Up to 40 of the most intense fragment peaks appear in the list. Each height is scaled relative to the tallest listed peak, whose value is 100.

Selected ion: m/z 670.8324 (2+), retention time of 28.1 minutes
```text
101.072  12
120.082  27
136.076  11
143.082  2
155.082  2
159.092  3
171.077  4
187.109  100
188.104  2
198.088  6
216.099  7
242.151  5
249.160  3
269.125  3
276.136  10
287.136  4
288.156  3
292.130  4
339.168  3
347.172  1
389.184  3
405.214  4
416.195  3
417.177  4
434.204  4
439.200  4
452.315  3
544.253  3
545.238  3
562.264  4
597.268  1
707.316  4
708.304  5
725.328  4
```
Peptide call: QSAFQYLQSTPA - 99%
Mods: none; Monoisotopic mass: 1339.6408 Da; Precursor error: +7.0 ppm; Intensity explained: 91%; Cleavages seen: 7 of 11; Protein match: Cartilage intermediate layer protein 1 (CILP, O75339); Protein positions: 1127-1138; Organism: Homo sapiens; Specificity: one end was not made by the enzyme; Residues the ladder does not order: Q1-S2, L7-S9, P11-A12
Fragment assignments: 187.109 = y2, 120.082 = F immonium, 101.072 = a1, 136.076 = Y immonium, 276.136 = internal FQ, 216.099 = b2, 198.088 = b2-H2O, 708.304 = b6-NH3, 242.151 = internal LQ, 707.316 = b6-H2O, 417.177 = b4-NH3, 287.136 = b3, 292.130 = internal QY, 434.204 = b4, 725.328 = b6, 562.264 = b5, 439.200 = internal FQY, 405.214 = internal QYL, 416.195 = b4-H2O, 545.238 = b5-NH3, 288.156 = y3, 544.253 = b5-H2O, 269.125 = b3-H2O, 188.104 = a2, 347.172 = internal AFQ

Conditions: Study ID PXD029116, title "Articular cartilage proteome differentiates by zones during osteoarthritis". In terms of species, the sample is from Homo sapiens. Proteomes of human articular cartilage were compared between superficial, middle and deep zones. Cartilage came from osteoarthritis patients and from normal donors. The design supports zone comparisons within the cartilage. Recorded for this sample: material: articular cartilage; extract: superficial zone. enzyme=trypsin. Analysis was carried out on Q Exactive.